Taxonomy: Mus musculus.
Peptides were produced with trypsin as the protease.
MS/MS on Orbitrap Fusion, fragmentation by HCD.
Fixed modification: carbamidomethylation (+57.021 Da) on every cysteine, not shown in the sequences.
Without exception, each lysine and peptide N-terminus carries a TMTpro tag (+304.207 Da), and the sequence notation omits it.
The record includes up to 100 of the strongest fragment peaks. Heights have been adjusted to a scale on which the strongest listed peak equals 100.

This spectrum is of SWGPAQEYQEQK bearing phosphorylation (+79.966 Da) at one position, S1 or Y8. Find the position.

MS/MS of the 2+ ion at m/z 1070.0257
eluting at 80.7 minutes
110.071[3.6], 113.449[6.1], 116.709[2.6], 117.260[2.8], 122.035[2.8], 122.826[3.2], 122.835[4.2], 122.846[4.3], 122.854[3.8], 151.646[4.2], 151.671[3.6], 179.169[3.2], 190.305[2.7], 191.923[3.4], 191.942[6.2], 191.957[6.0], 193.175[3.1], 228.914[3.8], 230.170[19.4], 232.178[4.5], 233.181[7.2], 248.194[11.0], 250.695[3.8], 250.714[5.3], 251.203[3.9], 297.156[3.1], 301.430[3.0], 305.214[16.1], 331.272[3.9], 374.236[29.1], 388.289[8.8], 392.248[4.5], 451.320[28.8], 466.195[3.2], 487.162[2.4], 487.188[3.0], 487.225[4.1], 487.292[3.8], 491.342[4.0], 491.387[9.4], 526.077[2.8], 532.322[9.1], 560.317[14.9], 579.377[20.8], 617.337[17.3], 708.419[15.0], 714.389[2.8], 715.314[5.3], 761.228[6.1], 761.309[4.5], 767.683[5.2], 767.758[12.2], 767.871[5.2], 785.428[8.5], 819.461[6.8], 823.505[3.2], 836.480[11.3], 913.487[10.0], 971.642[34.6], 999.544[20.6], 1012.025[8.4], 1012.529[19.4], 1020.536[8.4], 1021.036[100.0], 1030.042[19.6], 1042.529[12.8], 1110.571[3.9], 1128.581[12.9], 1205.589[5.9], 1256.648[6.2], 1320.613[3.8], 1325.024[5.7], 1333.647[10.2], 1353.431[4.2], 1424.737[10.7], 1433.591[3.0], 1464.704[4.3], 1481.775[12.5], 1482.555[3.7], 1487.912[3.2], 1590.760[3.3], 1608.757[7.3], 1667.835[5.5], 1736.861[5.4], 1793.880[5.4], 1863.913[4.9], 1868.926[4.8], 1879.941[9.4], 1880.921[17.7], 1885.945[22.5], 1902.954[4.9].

Localization to S1 is in line with y(5) at 999.544, y(6) at 1128.581 and y(9) at 1424.737; localization to Y8 is not. The modified site is S1, giving S(+79.97)WGPAQEYQEQK.

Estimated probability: 99%
Fragment annotation: 297.156 is int. PAQ; 305.214 is tag ion; 451.320 is y(1); 560.317 is b(2)-H3PO4; 579.377 is y(2); 617.337 is b(3)-H3PO4; 708.419 is y(3); 714.389 is b(4)-H3PO4; 715.314 is b(3); 785.428 is b(5)-H3PO4; 819.461 is y(4)-NH3; 836.480 is y(4); 913.487 is b(6)-H3PO4; 999.544 is y(5); 1021.036 is precursor-H3PO4 2+; 1042.529 is b(7)-H3PO4; 1110.571 is y(6)-H2O; 1128.581 is y(6); 1205.589 is b(8)-H3PO4; 1256.648 is y(7); 1333.647 is b(9)-H3PO4; 1424.737 is y(9); 1590.760 is b(11)-H3PO4; 1667.835 is y(11)